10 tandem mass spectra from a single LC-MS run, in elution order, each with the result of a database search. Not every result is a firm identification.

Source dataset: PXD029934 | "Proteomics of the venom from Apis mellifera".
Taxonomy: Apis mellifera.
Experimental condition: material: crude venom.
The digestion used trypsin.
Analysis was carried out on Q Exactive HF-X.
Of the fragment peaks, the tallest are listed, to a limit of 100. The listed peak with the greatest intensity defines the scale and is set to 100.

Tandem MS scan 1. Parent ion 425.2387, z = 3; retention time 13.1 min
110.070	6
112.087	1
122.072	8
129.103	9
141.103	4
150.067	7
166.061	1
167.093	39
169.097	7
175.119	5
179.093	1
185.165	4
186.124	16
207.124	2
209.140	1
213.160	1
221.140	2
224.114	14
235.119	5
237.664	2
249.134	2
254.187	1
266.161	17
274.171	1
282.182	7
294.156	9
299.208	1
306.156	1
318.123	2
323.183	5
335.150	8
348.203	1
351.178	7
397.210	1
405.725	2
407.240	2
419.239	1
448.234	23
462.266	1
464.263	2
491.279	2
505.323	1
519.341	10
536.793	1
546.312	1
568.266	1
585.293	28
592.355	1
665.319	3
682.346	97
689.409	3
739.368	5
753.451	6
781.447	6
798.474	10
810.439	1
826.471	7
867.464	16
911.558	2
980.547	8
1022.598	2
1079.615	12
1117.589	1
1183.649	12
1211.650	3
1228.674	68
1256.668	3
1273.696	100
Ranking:
1. RHGIKPHIC[Carbamidomethyl]R	0.75
Marked peaks: 110.070 (immonium H) | 112.087 (immonium R-NH3) | 167.093 (b3-H2O++) | 175.119 (y1) | 299.208 (internal GIK) | 318.123 (y2-NH3) | 335.150 (y2) | 348.203 (internal PHI) | 397.210 (y6-NH3++) | 405.725 (y6++) | 419.239 (prec-H2O+++) | 448.234 (y3) | 462.266 (y7++) | 568.266 (y4-NH3) | 585.293 (y4) | 665.319 (y5-NH3) | 682.346 (y5) | 810.439 (y6) | 980.547 (y8)

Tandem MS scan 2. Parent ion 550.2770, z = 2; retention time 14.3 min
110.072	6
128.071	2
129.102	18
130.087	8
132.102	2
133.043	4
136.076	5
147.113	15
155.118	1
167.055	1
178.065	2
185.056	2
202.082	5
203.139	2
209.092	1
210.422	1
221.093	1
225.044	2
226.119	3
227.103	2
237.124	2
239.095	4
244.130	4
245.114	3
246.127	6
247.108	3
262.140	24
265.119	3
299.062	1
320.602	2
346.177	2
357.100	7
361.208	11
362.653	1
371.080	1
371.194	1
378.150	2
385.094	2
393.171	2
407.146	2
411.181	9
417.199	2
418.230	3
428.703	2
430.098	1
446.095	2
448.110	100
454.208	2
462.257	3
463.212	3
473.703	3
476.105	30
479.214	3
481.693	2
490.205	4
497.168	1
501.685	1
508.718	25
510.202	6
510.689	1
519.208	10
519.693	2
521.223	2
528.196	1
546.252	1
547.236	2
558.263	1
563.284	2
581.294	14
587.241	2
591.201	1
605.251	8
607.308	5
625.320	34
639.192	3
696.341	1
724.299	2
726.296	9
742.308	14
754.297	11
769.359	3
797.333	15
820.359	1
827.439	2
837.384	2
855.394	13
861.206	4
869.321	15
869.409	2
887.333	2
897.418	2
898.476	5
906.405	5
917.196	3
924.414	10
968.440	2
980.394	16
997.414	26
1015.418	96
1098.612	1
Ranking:
1. SNAERPNQAL	0.75
Marked peaks: 132.102 (y1) | 185.056 (b2-NH3) | 202.082 (b2) | 203.139 (y2) | 558.263 (b5) | 769.359 (b7) | 827.439 (y7) | 897.418 (b8) | 898.476 (y8)

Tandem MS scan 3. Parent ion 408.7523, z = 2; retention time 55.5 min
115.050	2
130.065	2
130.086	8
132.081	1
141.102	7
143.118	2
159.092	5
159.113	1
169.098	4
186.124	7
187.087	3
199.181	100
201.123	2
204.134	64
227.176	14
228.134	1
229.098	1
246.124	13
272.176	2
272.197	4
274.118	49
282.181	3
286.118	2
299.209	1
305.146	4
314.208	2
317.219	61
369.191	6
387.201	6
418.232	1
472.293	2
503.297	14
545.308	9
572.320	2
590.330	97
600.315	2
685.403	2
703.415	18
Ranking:
1. LK[Carbamidomethyl]AKDGK	0.50
2. LLSASLGR	0.10
More than one sequence is compatible with the scan.
Marked peaks (top candidate): 130.086 (y1-NH3) | 186.124 (y2-H2O) | 204.134 (y2) | 282.181 (b2-NH3) | 299.209 (b2) | 685.403 (y6-H2O) | 703.415 (y6)

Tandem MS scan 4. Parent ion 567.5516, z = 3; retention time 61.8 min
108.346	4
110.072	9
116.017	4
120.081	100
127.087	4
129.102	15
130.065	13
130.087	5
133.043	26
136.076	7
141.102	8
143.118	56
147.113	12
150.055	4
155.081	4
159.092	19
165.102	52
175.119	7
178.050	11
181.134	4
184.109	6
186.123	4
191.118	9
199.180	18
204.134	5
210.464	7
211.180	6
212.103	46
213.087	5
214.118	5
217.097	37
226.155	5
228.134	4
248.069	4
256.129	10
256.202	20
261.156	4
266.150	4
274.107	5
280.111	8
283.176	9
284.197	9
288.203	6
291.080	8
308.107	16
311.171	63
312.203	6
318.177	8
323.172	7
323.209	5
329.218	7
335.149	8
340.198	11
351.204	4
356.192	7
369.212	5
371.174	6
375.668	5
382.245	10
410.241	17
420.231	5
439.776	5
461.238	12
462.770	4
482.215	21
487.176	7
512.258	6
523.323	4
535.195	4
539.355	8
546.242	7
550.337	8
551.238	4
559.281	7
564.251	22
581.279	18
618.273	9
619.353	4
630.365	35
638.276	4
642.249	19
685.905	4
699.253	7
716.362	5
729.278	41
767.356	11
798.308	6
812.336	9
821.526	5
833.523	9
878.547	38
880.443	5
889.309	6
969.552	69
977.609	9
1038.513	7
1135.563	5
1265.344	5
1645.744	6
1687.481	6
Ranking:
1. MW[Dioxidation]HPDLC[Carbamidomethyl]SC[Carbamidomethyl]FC[Carbamidomethyl]R	0.70
2. M[Dioxidation]WHPDLC[Carbamidomethyl]SC[Carbamidomethyl]FC[Carbamidomethyl]R	0.05
Localization is not certain.
Marked peaks (top candidate): 110.072 (immonium H) | 120.081 (immonium F) | 133.043 (immonium C(cam)) | 159.092 (immonium W) | 175.119 (y1) | 335.149 (y2) | 482.215 (y3) | 487.176 (b3) | 642.249 (y4) | 699.253 (b5) | 729.278 (y5) | 812.336 (b6) | 889.309 (y6)

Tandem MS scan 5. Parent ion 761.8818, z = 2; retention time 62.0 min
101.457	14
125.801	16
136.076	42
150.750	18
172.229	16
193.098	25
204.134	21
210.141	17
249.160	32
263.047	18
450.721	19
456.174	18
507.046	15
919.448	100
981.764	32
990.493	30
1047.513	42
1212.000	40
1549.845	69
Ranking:
1. LYAQGAPQDDFLK[Carbamidomethyl]	0.25
2. LYAQGAPQD[Carbamidomethyl]DFLK	0.05
3. LYAQGAPQDD[Carbamidomethyl]FLK	0.05
Localization is not certain.
Marked peaks (top candidate): 136.076 (immonium Y) | 204.134 (y1) | 249.160 (a2) | 456.174 (internal PQDD) | 919.448 (y7) | 990.493 (y8) | 1047.513 (y9)

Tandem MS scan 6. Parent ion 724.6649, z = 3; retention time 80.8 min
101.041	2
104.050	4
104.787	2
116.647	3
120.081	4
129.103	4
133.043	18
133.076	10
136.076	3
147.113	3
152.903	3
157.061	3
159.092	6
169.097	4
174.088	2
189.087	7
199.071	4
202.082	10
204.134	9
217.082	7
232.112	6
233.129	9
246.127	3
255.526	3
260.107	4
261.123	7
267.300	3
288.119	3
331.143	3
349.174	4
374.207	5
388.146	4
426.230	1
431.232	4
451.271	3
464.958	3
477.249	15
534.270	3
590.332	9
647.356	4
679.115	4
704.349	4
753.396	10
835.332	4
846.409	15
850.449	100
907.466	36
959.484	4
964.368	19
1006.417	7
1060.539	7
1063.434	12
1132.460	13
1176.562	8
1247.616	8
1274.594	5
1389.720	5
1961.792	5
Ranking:
1. DTDC[Carbamidomethyl]TK[Carbamidomethyl]GEVC[Carbamidomethyl]VPYLGC[Carbamidomethyl]IK	0.40
2. DTD[Carbamidomethyl]C[Carbamidomethyl]TKGEVC[Carbamidomethyl]VPYLGC[Carbamidomethyl]IK	0.25
3. DTDC[Carbamidomethyl]TKGE[Carbamidomethyl]VC[Carbamidomethyl]VPYLGC[Carbamidomethyl]IK	0.10
Localization is not certain.
Marked peaks (top candidate): 129.103 (y1-H2O) | 133.043 (immonium C(cam)) | 136.076 (immonium Y) | 147.113 (y1) | 189.087 (a2) | 199.071 (b2-H2O) | 217.082 (b2) | 232.112 (internal VC[Carbamidomethyl]-CO) | 233.129 (internal PY-CO) | 260.107 (internal VC[Carbamidomethyl]) | 261.123 (internal PY) | 331.143 (internal LGC[Carbamidomethyl]) | 374.207 (internal PYL) | 431.232 (internal PYLG) | 477.249 (y4) | 590.332 (y5) | 753.396 (y6) | 835.332 (b7) | 850.449 (y7) | 964.368 (b8) | 1063.434 (b9)

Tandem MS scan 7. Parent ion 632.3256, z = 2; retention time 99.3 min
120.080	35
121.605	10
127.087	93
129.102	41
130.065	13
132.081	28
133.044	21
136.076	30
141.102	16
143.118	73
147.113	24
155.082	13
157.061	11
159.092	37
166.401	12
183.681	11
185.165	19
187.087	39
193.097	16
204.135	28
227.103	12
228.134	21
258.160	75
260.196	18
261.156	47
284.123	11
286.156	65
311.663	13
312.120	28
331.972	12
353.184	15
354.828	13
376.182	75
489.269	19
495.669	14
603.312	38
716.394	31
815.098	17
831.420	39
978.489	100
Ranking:
1. VWFDINID[Carbamidomethyl]GK	0.65
Marked peaks: 120.080 (immonium F) | 129.102 (y1-H2O) | 147.113 (y1) | 159.092 (immonium W) | 204.135 (y2) | 228.134 (internal IN) | 258.160 (a2) | 286.156 (b2) | 376.182 (y3) | 489.269 (y4) | 603.312 (y5) | 716.394 (y6) | 831.420 (y7) | 978.489 (y8)

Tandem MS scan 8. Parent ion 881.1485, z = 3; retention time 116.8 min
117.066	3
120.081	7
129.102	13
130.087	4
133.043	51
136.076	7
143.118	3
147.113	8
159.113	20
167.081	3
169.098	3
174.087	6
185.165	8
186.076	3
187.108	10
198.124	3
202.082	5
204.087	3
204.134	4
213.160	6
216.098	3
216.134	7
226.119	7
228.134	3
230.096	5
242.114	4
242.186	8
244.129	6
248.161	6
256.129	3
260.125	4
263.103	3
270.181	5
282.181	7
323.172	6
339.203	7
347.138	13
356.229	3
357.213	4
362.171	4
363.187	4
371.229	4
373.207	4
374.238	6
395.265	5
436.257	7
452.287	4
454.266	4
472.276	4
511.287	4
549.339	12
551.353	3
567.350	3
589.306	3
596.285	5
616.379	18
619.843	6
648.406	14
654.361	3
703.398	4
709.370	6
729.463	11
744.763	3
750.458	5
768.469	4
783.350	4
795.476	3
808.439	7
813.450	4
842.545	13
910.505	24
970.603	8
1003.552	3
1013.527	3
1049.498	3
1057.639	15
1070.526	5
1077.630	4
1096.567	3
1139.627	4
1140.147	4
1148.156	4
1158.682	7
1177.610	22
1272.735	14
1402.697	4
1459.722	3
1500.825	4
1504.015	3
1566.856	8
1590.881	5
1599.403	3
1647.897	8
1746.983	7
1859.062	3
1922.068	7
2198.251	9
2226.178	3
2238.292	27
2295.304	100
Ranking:
1. SVC[Carbamidomethyl]PPQLLVFDLNTSQLLK[Glutaryl]QVK	0.85
Formula: C119H197N29O36S | Mass error: +1.5 ppm | Residues the ladder does not order: S1-V2, P5-L8, D11-L12, L18-K19, Q20-V21
Marked peaks: 120.081 (immonium F) | 129.102 (y1-H2O) | 130.087 (y1-NH3) | 133.043 (immonium C(cam)) | 147.113 (y1) | 159.113 (a2) | 169.098 (b2-H2O) | 187.108 (b2) | 323.172 (internal PPQ) | 339.203 (internal PQL) | 347.138 (b3) | 356.229 (y3-H2O) | 357.213 (y3-NH3) | 362.171 (internal VFD) | 374.238 (y3) | 436.257 (internal PPQL) | 452.287 (internal PQLL) | 549.339 (internal PPQLL) | 551.353 (internal PQLLV) | 648.406 (internal PPQLLV) | 729.463 (y5) | 842.545 (y6) | 970.603 (y7) | 1057.639 (y8) | 1139.627 (y19-NH3++) | 1148.156 (y19++) | 1158.682 (y9) | 1272.735 (y10) | 1500.825 (y12) | 1647.897 (y13) | 1746.983 (y14) | 2198.251 (y18) | 2295.304 (y19)

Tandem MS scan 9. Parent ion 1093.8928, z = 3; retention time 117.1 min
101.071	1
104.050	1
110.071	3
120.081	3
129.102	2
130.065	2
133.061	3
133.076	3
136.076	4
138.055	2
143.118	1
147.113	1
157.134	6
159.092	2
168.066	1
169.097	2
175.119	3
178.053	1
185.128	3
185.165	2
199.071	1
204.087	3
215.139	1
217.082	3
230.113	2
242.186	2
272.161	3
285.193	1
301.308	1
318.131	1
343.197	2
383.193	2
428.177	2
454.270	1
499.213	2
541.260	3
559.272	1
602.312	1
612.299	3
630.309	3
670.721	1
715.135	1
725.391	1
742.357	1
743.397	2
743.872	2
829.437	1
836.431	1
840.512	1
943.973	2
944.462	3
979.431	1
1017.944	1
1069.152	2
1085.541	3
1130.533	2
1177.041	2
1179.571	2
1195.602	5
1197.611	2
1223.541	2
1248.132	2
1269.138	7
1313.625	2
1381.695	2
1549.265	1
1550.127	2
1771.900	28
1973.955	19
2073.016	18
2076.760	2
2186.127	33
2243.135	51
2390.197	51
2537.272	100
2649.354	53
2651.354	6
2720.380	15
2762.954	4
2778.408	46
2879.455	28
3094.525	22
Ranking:
1. AISETGALFFGLVSDTALGC[Carbamidomethyl]WNENRPLK[Carbamidomethyl]R	0.60
2. AISETGALFFGLVSDTALGC[Carbamidomethyl]WNE[Carbamidomethyl]NRPLKR	0.10
Localization is not certain.
Marked peaks (top candidate): 120.081 (immonium F) | 157.134 (a2) | 159.092 (immonium W) | 175.119 (y1) | 185.128 (b2) | 199.071 (internal SE-H2O) | 217.082 (internal SE) | 230.113 (internal TGA) | 272.161 (b3) | 318.131 (internal SET) | 343.197 (internal TGAL) | 383.193 (b4-H2O) | 541.260 (b6-H2O) | 559.272 (b6) | 602.312 (a7) | 612.299 (b7-H2O) | 630.309 (b7) | 743.397 (b8) | 743.872 (y11++) | 840.512 (y6) | 943.973 (y15++) | 1195.602 (y20++) | 1269.138 (y21++) | 1771.900 (y14) | 1973.955 (y16) | 2073.016 (y17) | 2186.127 (y18) | 2243.135 (y19) | 2390.197 (y20) | 2537.272 (y21) | 2778.408 (y24) | 2879.455 (y25)

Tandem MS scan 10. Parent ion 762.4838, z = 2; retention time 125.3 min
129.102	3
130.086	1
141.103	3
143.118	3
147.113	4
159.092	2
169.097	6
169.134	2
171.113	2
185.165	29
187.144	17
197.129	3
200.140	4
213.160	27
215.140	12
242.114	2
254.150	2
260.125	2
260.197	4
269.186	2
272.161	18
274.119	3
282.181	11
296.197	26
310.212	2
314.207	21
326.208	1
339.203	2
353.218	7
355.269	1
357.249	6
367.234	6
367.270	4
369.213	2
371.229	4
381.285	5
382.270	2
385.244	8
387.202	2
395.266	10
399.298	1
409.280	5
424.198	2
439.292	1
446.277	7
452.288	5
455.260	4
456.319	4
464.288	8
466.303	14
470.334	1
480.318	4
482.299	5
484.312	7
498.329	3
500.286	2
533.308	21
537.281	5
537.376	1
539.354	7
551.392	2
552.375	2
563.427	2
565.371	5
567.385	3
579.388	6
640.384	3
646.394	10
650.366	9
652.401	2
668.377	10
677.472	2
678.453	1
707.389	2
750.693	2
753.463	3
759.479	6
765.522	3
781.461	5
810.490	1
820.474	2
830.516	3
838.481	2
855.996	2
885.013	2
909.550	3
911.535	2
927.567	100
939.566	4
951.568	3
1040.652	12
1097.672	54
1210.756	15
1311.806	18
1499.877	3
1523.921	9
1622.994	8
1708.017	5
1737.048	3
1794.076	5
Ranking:
1. VLTLGLPALISWIK	0.75
Marked peaks: 129.102 (y1-H2O) | 130.086 (y1-NH3) | 141.103 (internal PA-CO) | 143.118 (internal LG-CO) | 147.113 (y1) | 159.092 (immonium W) | 169.097 (internal PA) | 171.113 (internal LG) | 185.165 (a2) | 187.144 (internal LT-CO) | 197.129 (internal LT-H2O) | 213.160 (b2) | 215.140 (internal LT) | 254.150 (internal TLG-H2O) | 260.197 (y2) | 272.161 (internal TLG) | 274.119 (internal SW) | 282.181 (internal LPA) | 296.197 (b3-H2O) | 314.207 (b3) | 339.203 (internal GLPA) | 385.244 (internal LTLG) | 387.202 (internal ISW) | 395.266 (internal LPAL) | 409.280 (b4-H2O) | 446.277 (y3) | 456.319 (a5) | 464.288 (y8++) | 466.303 (b5-H2O) | 482.299 (internal PALIS) | 484.312 (b5) | 500.286 (internal LISW) | 533.308 (y4) | 579.388 (b6-H2O) | 646.394 (y5) | 668.377 (internal PALISW) | 759.479 (y6) | 830.516 (y7) | 909.550 (y8-H2O) | 927.567 (y8) | 1040.652 (y9) | 1097.672 (y10) | 1210.756 (y11) | 1311.806 (y12)